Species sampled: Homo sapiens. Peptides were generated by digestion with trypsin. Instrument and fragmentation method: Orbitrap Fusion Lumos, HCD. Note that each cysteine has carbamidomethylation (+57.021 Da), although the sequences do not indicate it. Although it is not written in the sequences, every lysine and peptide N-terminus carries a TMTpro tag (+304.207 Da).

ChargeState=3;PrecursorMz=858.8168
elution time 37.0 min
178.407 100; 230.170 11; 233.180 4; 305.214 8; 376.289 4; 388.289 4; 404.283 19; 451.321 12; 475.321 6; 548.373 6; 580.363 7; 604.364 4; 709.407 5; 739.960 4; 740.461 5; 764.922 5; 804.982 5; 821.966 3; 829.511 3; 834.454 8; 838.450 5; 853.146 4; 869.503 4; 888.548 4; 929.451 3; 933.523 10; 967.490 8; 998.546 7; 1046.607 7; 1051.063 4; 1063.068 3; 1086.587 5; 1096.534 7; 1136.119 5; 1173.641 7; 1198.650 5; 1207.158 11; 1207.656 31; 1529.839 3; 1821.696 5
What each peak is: 305.214 = tag ion, 376.289 = a1, 404.283 = b1, 451.321 = y1, 475.321 = b2, 580.363 = y2, 604.364 = b3, 709.407 = y3, 739.960 = b8^2, 740.461 = b8^2 M+1, 764.922 = y7^2, 834.454 = b5, 838.450 = y4, 853.146 = prec-NH3^3, 933.523 = b6, 967.490 = y5, 1046.607 = b7, 1096.534 = y6
Assignment: VAEETVIKEEEEEK - secure
Modifications: only the fixed ones
Share of listed intensity explained: 36%
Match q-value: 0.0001
Protein match: GA-binding protein subunit beta-2 (GABPB2, Q8TAK5)
Location: 316-329
Order not shown by the fragments: E4-T5